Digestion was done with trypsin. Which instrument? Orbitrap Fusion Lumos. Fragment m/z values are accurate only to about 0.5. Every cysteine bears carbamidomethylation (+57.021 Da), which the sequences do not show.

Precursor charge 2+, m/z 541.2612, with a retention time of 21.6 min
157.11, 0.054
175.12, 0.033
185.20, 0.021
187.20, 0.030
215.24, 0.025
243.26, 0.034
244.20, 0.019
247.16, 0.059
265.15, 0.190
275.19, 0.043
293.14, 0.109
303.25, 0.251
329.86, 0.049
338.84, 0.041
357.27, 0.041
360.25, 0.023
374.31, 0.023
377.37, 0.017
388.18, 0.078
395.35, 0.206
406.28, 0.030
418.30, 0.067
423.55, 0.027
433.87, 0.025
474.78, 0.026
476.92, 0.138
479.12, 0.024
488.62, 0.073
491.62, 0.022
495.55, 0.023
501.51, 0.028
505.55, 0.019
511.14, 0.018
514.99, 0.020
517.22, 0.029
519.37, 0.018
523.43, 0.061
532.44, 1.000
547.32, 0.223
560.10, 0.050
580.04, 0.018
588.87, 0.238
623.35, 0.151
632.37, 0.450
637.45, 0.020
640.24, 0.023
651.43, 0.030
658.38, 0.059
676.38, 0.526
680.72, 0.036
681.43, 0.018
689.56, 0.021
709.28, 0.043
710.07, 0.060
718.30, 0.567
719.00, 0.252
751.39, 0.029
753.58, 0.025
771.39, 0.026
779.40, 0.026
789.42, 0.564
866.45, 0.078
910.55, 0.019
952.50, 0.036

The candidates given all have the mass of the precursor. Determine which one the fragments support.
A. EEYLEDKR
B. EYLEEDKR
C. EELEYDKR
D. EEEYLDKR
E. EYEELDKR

Choose B, EYLEEDKR. A count of matched b and y ions gives 7 for A, 13 for B, 8 for C, 7 for D and 9 for E.

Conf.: 99%
Interpreted peaks:
y1-H2O: 157.11
y1: 175.12
a2: 265.15
b2-H2O: 275.19
b2: 293.14
y2: 303.25
y5++: 338.84
b3-H2O: 388.18
y6++: 395.35
b3: 406.28
y3: 418.30
y7++: 476.92
b4-H2O: 517.22
precursor-H2O++: 532.44
y4: 547.32
y5-H2O: 658.38
y5: 676.38
y6-H2O: 771.39
b6: 779.40
y6: 789.42
y7: 952.50